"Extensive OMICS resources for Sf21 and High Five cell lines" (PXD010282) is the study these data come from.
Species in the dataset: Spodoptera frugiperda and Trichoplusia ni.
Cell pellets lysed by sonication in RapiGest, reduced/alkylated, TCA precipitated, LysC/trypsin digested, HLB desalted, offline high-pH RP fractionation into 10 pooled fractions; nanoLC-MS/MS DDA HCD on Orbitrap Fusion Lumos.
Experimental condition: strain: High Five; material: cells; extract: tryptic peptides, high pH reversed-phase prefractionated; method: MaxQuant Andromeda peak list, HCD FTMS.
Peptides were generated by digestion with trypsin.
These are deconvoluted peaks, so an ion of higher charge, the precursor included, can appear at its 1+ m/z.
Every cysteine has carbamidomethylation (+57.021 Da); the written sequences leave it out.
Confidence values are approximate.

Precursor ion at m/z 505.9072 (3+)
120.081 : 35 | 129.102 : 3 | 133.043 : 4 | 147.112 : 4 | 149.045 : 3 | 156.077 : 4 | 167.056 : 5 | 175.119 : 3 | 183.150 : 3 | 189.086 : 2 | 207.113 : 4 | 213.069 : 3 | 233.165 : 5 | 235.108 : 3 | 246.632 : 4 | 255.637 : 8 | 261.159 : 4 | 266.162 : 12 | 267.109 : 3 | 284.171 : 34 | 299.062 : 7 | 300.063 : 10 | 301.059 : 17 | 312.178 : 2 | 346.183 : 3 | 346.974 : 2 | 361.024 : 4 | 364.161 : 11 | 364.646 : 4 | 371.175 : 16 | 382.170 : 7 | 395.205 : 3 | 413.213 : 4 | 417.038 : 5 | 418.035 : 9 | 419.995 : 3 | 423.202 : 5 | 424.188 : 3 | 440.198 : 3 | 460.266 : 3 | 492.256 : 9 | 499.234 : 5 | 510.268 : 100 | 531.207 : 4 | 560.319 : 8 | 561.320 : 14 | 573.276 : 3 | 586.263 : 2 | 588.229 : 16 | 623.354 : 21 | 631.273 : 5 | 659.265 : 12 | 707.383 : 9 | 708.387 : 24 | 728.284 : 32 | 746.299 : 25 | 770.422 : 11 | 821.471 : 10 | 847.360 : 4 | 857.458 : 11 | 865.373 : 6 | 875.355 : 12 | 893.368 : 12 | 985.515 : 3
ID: CPLCGASFLPEHK
Conf.: 98%
Molecular formula: C66H102N18O19S2; Monoisotopic mass: 1514.7010 Da; Precursor mass error: -0.8 ppm; Explained intensity: 72%; Backbone bonds with an ion: 10 of 12; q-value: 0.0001; Species: Trichoplusia ni; Precursor neutral mass: 1514.700 Da; Residues the ladder does not order: C1-L3
Ions assigned:
| m/z | ion |
|---|---|
| 120.081 | imm F |
| 129.102 | y1-H2O |
| 133.043 | a1 |
| 147.112 | y1 |
| 207.113 | y3++ |
| 233.165 | int. FL-CO |
| 235.108 | int. SF |
| 246.632 | y4-H2O++ |
| 255.637 | y4++ |
| 261.159 | int. FL |
| 266.162 | y2-H2O |
| 267.109 | int. EH |
| 284.171 | y2 |
| 312.178 | y5++ |
| 364.161 | int. PEH |
| 371.175 | b3 |
| 395.205 | y3-H2O |
| 413.213 | y3 |
| 492.256 | y4-H2O |
| 499.234 | int. PLCGA |
| 510.268 | y4 |
| 531.207 | b4 |
| 573.276 | y10++ |
| 586.263 | int. PLCGAS |
| 588.229 | b5 |
| 623.354 | y5 |
| 631.273 | a6 |
| 659.265 | b6 |
| 728.284 | b7-H2O |
| 746.299 | b7 |
| 770.422 | y6 |
| 857.458 | y7 |
| 865.373 | a8 |
| 875.355 | b8-H2O |
| 893.368 | b8 |
| 985.515 | y9 |